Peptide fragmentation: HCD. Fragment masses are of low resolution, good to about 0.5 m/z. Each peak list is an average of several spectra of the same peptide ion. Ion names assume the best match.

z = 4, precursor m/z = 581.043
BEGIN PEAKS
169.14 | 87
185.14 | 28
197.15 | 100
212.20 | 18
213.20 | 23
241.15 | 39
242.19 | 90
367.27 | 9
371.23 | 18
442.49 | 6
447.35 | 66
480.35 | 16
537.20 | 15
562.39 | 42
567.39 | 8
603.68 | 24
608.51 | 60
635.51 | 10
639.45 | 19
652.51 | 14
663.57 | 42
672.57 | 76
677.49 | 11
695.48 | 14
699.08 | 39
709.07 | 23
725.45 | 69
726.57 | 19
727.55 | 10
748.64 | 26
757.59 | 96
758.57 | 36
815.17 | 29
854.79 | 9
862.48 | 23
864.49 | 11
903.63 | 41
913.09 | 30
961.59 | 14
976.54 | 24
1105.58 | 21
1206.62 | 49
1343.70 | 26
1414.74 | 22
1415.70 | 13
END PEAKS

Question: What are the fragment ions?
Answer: 757.59 y(14)²⁺, 242.19 b(2), 672.57 y(12)²⁺, 725.45 y(7), 447.35 y(5), 608.51 y(17)³⁺, 1206.62 y(11), 562.39 y(6), 663.57 y(12)-H2O²⁺, 699.08 y(13)-H2O²⁺, 748.64 y(14)-H2O²⁺, 1343.70 y(12), 603.68 y(11)²⁺, 976.54 y(9), 862.48 y(8), 1414.74 y(13), 1105.58 y(10), 726.57 y(7) isotope, 371.23 b(3), 961.59 b(9)-NH3, 695.48 b(6), 1415.70 y(13) isotope, 677.49 b(6)-H2O

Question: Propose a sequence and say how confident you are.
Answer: LQEQPVIVAHTENHYDGSGVK (confident, 99%)

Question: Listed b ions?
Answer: b2, b3 and b6.

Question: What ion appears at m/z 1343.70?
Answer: The annotation at m/z 1343.70 is y(12), which stands for the last 12 residues (HTENHYDGSGVK), charge 1+.

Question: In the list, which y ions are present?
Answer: y5, y6, y7, y8, y9, y10, y11, y12, y13, y14 and y17.